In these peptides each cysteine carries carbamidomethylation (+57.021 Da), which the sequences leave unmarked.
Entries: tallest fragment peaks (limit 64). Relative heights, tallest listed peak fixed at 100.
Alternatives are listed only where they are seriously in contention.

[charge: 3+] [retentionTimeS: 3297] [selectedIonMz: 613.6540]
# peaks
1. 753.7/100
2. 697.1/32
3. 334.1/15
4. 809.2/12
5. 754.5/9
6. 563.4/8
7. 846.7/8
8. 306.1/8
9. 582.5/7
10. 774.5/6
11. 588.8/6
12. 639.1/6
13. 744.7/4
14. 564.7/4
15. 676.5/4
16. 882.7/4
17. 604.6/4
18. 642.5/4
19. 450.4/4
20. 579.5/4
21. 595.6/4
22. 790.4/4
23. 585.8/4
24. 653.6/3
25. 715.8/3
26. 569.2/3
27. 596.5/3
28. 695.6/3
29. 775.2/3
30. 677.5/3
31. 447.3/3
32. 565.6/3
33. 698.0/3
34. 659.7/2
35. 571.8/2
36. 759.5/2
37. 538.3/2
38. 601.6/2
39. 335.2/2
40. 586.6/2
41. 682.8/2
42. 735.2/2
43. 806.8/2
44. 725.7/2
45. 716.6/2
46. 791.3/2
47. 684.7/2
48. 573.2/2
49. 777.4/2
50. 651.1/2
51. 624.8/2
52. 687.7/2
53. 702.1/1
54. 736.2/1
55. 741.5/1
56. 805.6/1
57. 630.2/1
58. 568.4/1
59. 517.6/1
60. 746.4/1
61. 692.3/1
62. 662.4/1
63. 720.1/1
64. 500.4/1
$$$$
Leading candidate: FWLSQDKEELLKVFG
Assignment confidence: confident
Alternative assignments: nothing close
Mods: none | Calculated mass: 1837.9614 Da | Error: -11.6 ppm | Cleavages seen: 7 of 14 | Protein match: S-ribosylhomocysteine lyase (luxS, O34667) | Position in protein: 143-157 | Precursor neutral mass: 1837.940 Da
Interpreted peaks: 306.1 a2, 334.1 b2, 447.3 b3, 450.4 y4, 563.4 y5, 582.5 b9^2+, 653.6 y11^2+, 676.5 y6, 697.1 y12^2+, 753.7 y13^2+, 809.2 b13^2+

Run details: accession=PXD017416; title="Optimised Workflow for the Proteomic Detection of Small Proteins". Species of origin: Bacillus subtilis subsp. subtilis str. 168. The proteins had been digested by trypsin. Fragment ions were generated by CID. Fragment masses are of low resolution, good to about 0.5 m/z.